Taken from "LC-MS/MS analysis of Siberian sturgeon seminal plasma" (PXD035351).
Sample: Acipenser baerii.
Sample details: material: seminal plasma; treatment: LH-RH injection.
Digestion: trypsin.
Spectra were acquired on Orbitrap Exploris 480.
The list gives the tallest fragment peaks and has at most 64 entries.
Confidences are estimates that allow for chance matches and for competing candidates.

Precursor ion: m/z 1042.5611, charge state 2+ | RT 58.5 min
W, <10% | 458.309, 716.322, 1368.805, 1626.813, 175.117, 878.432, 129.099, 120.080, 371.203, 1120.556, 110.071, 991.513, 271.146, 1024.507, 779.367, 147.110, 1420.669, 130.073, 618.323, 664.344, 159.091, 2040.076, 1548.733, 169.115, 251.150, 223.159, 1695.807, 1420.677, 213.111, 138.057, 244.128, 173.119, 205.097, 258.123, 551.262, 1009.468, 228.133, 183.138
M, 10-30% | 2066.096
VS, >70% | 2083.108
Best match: RVDTEDGHVIIYIDGLIR
Certainty: 90%
Modifications: none; Share of listed intensity explained: 22%; Cleavages seen: 6 of 17; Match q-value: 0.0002; From protein: Alpha-2-macroglobulin-like protein 1 isoform X1 (A2ML1, A0AAD8CDQ7); Order not fixed by the main ion series: R1-D3, T4-D6, G7-V9, Y12-D14, G15-I17
Annotated peaks:
110.07 → immonium H
175.12 → y_1
371.20 → b_3
458.31 → y_4
618.32 → b_11 2+
716.32 → b_6
1009.47 → b_9
1368.81 → y_12
1626.81 → b_14